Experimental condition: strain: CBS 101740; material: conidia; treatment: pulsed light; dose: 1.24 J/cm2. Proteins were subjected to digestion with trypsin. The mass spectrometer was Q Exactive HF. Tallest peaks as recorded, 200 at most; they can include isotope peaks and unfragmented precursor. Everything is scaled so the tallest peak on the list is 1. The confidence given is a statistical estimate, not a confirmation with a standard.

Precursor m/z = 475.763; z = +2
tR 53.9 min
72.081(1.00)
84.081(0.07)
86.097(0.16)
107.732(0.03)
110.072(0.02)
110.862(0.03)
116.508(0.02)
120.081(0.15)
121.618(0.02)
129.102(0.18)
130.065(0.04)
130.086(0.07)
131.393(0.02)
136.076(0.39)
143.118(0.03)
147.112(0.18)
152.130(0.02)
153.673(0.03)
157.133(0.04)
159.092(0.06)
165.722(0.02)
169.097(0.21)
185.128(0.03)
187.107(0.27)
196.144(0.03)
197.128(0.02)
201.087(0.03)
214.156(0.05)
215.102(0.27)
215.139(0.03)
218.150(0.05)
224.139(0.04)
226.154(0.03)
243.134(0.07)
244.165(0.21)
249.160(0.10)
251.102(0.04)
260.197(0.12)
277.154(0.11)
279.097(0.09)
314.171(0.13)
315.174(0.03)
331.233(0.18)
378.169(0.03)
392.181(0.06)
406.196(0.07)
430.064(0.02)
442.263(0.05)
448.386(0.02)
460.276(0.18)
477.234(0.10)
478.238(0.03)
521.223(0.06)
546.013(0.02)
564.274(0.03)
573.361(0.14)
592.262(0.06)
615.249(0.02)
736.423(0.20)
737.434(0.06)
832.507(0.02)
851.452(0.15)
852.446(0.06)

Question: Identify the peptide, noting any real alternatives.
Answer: VDYLEALK (99%)

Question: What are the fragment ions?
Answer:
- 72.081: imm(V)
- 84.081: imm(K-17)
- 86.097: imm(L/I)
- 129.102: y(1)-18
- 130.086: y(1)-17
- 136.076: imm(Y)
- 147.112: y(1)
- 157.133: int. AL-28
- 185.128: int. AL
- 187.107: a(2)
- 201.087: int. EA
- 215.102: b(2)
- 215.139: int. LE-28
- 243.134: int. LE
- 249.160: int. YL-28
- 251.102: int. DY-28
- 260.197: y(2)
- 277.154: int. YL
- 279.097: int. DY
- 314.171: int. LEA
- 315.174: int. LEA iso1
- 331.233: y(3)
- 378.169: b(3)
- 392.181: int. DYL
- 406.196: int. YLE
- 442.263: y(4)-18
- 460.276: y(4)
- 477.234: int. YLEA
- 478.238: int. YLEA iso1
- 521.223: int. DYLE
- 573.361: y(5)
- 736.423: y(6)
- 851.452: y(7)

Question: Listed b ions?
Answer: b2 and b3.